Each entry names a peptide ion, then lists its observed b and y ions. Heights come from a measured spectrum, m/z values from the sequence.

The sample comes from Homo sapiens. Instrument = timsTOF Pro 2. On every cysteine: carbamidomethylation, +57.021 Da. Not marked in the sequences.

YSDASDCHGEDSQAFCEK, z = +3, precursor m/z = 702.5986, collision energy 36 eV
557.229|68 [y9^2+] 654.292|53 [y5] 734.285|48 [y12^2+] 762.271|63 [b14^2+] 782.350|44 [y6]
791.798|58 [y13^2+] 835.315|51 [y14^2+] 835.805|39 [b15^2+] 869.382|19 [y7] 870.833|100 [y15^2+]
928.346|53 [y16^2+] 971.863|58 [y17^2+] 984.409|50 [y8] 1170.473|29 [y10]